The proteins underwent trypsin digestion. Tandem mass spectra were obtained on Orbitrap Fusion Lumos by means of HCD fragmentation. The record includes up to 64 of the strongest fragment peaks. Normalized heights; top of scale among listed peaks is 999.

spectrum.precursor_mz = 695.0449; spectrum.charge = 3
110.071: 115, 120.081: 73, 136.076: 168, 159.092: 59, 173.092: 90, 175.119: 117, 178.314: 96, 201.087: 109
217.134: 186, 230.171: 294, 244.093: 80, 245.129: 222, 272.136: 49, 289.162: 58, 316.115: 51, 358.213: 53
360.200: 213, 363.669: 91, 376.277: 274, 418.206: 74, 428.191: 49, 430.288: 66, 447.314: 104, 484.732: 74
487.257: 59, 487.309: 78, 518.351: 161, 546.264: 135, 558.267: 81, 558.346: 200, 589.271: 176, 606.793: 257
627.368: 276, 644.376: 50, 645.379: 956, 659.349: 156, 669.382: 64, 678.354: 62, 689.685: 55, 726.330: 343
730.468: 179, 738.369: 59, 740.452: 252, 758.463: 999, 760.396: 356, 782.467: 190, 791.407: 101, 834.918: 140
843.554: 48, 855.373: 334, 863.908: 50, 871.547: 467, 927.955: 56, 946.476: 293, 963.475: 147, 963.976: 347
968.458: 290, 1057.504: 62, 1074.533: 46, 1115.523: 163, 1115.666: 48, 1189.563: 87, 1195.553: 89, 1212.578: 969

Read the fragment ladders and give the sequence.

At charge 3+, a precursor m/z of 695.0449 gives a neutral mass of 2082.113 Da.

The y ladder begins at 19.018 (water plus a proton) and is read from the C-terminus:
y1 175.119: +156.101 = R
y2 289.162: +114.043 = N
y3 360.200: +71.038 = A
y5 589.271: +229.071 = tentatively D + N, order unknown
y6 726.330: +137.059 = H
y7 855.373: +129.043 = E
y8 968.458: +113.085 = L/I
y9 1115.523: +147.065 = F
y10 1212.578: +97.055 = P
Whole peptide (MH+) minus the last y ion: 870.54 = an unread stretch

Here is the b series, read from the N-terminus and starting from a proton (1.007):
b2 430.288: +429.281 = tentatively L/I + S, or T + V, after taking off the terminal +229.16, order unknown
b3 487.309: +57.021 = G
b4 558.346: +71.037 = A
b5 645.379: +87.033 = S
b6 758.463: +113.084 = L/I
b7 871.547: +113.084 = L/I
b9 1115.666: +244.119 = tentatively F + P, or L/I + M, order unknown

Sequence with mass gaps: {429.281}GASLLPFLEH{229.071}ANR. Mass does not tell L from I, so L stands for either.

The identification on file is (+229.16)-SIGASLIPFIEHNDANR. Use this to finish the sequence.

429.281: (+229.16)-SI, 429.279 by calculation
229.071: ND, 229.070 by calculation
Total: 2082.106 Da calculated, 2082.113 Da from the precursor.

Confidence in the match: 99%
Peaks accounted for:
m/z 110.071: imm(H)
m/z 120.081: imm(F)
m/z 175.119: y1+
m/z 217.134: int(PF-CO)
m/z 230.171: tag ion
m/z 245.129: int(PF)
m/z 272.136: y2-NH3+
m/z 289.162: y2+
m/z 358.213: int(IPF)
m/z 360.200: y3+
m/z 363.669: y6++
m/z 428.191: y7++
m/z 430.288: b2+
m/z 484.732: y8++
m/z 487.257: int(PFIE)
m/z 487.309: b3+
m/z 558.267: y9++
m/z 558.346: b4+
m/z 589.271: y5+
m/z 606.793: y10++
m/z 627.368: b5-H2O+
m/z 645.379: b5+
m/z 726.330: y6+
m/z 730.468: a6+
m/z 740.452: b6-H2O+
m/z 758.463: b6+
m/z 843.554: a7+
m/z 855.373: y7+
m/z 871.547: b7+
m/z 968.458: y8+
m/z 1115.523: y9+
m/z 1115.666: b9+
m/z 1195.553: y10-NH3+
m/z 1212.578: y10+